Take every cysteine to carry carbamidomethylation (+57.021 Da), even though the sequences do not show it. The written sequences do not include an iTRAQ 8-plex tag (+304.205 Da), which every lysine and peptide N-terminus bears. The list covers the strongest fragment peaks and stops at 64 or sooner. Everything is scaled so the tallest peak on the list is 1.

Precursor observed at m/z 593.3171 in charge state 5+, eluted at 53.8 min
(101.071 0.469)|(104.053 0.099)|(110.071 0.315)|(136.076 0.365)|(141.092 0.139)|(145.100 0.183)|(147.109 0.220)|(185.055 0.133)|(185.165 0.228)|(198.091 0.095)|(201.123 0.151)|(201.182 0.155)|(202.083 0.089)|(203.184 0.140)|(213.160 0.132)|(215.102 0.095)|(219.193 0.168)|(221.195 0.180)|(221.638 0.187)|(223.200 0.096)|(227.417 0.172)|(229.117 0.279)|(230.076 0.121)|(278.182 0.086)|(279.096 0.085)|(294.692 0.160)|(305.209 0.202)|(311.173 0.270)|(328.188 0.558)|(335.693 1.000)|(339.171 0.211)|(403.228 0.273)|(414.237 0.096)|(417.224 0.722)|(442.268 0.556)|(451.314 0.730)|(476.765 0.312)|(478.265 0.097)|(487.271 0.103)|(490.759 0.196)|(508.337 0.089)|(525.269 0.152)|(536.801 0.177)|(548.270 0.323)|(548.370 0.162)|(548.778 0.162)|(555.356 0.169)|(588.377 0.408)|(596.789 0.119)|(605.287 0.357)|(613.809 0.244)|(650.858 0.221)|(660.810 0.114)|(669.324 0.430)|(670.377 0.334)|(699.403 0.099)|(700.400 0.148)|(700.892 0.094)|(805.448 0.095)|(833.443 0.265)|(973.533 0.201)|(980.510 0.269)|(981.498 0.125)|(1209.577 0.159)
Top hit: HIDYFN[Deamidated]NQIIVDLVEQQHK, likely, 70%; alternatively HIDYFNN[Deamidated]QIIVDLVEQQHK, unlikely, 30%
Positional isomers that this scan does not fully resolve.
Ions assigned (first sequence): b3(2+) (335.693), y1 (451.314), b4(2+) (417.224), internal-IVD (328.188), b1 (442.268), Q immonium (101.071), b8(2+) (669.324), y2 (588.377), Y immonium (136.076), b7(2+) (605.287), b3 (670.377), b6(2+) (548.270), H immonium (110.071), internal-ID (229.117), b5 (980.510), b4 (833.443), internal-IV-CO (185.165), y8(2+) (650.858), intact tag (305.209), y5 (973.533), b5(2+) (490.759), b1(2+) (221.638), y6(2+) (536.801), b2 (555.356), y2(2+) (294.692), b7 (1209.577), internal-ID-CO (201.123), y9(2+) (700.400), internal-IV (213.160), internal-N[Deamidated]N (230.076), b7-NH3(2+) (596.789), b8-NH3(2+) (660.810), y5(2+) (487.271), y3-NH3 (699.403), y5-H2O(2+) (478.265), y4-NH3(2+) (414.237), internal-VD (215.102), a4 (805.448), internal-N[Deamidated]N-CO (202.083), b2(2+) (278.182), internal-DY (279.096)

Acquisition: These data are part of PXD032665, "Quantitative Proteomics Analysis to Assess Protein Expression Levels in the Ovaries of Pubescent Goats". Sample: Capra hircus. Sample conditions: strain: Anhui white goat; material: ovary; itraq mix: prepubertal and pubertal ovaries. Peptides were generated by digestion with trypsin. Acquired on Q Exactive HF.